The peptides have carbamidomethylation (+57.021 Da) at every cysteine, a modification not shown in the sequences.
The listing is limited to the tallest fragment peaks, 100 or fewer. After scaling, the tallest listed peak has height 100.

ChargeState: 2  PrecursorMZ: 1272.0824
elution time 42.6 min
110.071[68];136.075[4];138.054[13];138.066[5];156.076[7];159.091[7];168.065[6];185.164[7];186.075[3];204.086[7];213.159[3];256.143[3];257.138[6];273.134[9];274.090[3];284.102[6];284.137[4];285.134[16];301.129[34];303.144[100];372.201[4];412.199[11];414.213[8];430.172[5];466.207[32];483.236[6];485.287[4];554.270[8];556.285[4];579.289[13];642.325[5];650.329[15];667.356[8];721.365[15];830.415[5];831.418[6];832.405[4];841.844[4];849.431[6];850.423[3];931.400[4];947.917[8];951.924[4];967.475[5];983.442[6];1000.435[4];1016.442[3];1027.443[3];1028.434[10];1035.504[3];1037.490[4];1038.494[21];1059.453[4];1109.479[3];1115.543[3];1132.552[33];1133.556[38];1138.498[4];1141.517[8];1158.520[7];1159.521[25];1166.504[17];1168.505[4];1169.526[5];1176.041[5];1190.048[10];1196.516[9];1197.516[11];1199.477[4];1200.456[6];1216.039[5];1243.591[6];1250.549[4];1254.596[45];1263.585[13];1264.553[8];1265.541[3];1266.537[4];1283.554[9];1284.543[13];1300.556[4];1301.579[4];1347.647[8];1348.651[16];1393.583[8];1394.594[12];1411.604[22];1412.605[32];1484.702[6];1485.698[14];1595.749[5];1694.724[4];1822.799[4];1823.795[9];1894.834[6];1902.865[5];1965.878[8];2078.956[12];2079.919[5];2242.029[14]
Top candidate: IVGGWECEQHSQPWQAALYHF
P(correct): 0.99
Mods: only the fixed ones
Elemental formula: C117H159N31O32S
Precursor mass error: +0.6 ppm
From protein: Kallikrein-1 (KLK1, P06870)
Position in protein: 25-45
Organism: Homo sapiens
Measured neutral mass: 2542.150 Da
Annotated peaks: 303.144 -> y2 +HF | 466.207 -> y3 +Y | 579.289 -> y4 +L | 650.329 -> y5 +A | 721.365 -> y6 +A | 849.431 -> y7 +Q | 1035.504 -> y8 +W | 1132.552 -> y9 +P | 1347.647 -> y11 +SQ | 1484.702 -> y12 +H | 213.159 -> b2 +IV | 642.325 -> b6 | 931.400 -> b8 +CE | 1059.453 -> b9 +Q | 1196.516 -> b10 +H | 1283.554 -> b11 +S | 1411.604 -> b12 +Q | 1694.724 -> b14 +PW | 1822.799 -> b15 +Q | 285.134 -> y2-H2O | 832.405 -> y7-NH3 | 1115.543 -> y9-NH3 | 1243.591 -> y10-NH3 | 1595.749 -> y13-NH3 | 1265.541 -> b11-H2O | 1393.583 -> b12-H2O | 1394.594 -> b12-NH3 | 185.164 -> a2 | 256.143 -> int. PW-CO | 273.134 -> int. YH-CO | 284.137 -> int. PW | 301.129 -> int. YH | 412.199 -> int. QPW | 414.213 -> int. LYH | 430.172 -> int. GGWE | 483.236 -> int. PWQA | 554.270 -> int. PWQAA | 667.356 -> int. PWQAAL | 110.071 -> immonium H | 136.075 -> immonium Y | 159.091 -> immonium W | 1133.556 -> y9 isotope | 1197.516 -> b10 isotope | 1266.537 -> b11-H2O isotope | 1412.605 -> b12 isotope | 1823.795 -> b15 isotope

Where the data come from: In terms of species, the sample is from Homo sapiens. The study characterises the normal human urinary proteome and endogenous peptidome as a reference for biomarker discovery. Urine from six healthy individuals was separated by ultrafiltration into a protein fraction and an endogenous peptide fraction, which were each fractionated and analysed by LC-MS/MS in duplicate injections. Sample conditions: material: urine; clinical group: healthy; extract: protein fraction (ultrafiltration retentate, digested); fraction: fraction 6; method: LC-MS/MS, Q Exactive. Fragmentation type: HCD.